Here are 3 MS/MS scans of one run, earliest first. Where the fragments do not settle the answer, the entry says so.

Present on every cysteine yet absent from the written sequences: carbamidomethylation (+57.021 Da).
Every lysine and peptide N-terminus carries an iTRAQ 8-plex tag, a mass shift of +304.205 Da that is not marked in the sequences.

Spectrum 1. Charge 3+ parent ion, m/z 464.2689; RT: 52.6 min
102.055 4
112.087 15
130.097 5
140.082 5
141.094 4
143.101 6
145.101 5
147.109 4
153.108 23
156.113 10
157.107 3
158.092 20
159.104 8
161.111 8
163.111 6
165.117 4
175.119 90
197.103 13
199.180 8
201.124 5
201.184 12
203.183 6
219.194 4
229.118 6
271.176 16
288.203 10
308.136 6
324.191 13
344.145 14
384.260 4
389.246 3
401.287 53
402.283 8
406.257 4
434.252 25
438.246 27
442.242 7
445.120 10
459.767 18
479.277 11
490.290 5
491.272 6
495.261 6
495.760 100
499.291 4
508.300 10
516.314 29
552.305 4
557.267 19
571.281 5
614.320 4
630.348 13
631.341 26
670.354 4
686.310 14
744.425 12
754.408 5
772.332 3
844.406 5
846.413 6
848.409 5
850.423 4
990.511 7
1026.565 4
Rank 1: EGRIDDLLR [98%]
PTMs: only the fixed ones; Bonds covered: 8 of 8; Residues the ladder does not order: none
Fragment matches: immonium E = 102.055 | immonium R-NH3 = 112.087 | y(1)-H2O = 157.107 | y(1)-NH3 = 158.092 | y(1) = 175.119 | int. ID-CO = 201.124 | int. ID = 229.118 | y(2)-NH3 = 271.176 | y(2) = 288.203 | b(3) 2+ = 324.191 | int. IDD = 344.145 | y(3)-NH3 = 384.260 | y(3) = 401.287 | y(3) iso1 = 402.283 | a(1) = 406.257 | b(1) = 434.252 | b(5) 2+ = 438.246 | int. GRID = 442.242 | y(8) 2+ = 479.277 | b(2) = 491.272 | b(6) 2+ = 495.760 | y(4)-NH3 = 499.291 | y(4) = 516.314 | b(7) 2+ = 552.305 | y(5)-NH3 = 614.320 | b(3)-NH3 = 630.348 | y(5) = 631.341 | y(6) = 744.425 | b(6) = 990.511

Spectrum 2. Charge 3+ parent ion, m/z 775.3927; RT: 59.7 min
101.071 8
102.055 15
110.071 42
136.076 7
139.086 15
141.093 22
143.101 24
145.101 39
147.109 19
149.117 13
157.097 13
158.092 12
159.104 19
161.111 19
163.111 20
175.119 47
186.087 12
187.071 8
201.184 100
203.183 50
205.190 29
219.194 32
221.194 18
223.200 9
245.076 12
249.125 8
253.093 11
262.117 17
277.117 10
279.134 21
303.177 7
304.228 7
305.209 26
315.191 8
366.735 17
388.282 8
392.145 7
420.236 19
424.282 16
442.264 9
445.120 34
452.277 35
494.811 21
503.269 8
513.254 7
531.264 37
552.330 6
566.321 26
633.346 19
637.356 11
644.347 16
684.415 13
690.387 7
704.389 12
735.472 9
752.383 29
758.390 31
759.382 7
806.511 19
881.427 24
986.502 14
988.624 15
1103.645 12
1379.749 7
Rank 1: unidentified

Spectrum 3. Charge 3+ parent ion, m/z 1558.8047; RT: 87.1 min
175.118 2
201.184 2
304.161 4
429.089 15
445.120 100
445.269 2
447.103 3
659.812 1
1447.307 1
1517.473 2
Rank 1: no peptide assigned

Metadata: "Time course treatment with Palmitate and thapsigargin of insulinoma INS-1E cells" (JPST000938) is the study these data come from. Species sampled: Rattus rattus. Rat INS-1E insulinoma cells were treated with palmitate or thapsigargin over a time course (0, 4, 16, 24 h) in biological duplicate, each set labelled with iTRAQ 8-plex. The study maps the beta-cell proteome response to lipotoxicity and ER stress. The sample: material: INS-1E insulinoma cells; strain: INS-1E. enzyme=trypsin. Instrument: LTQ Orbitrap Velos, HCD.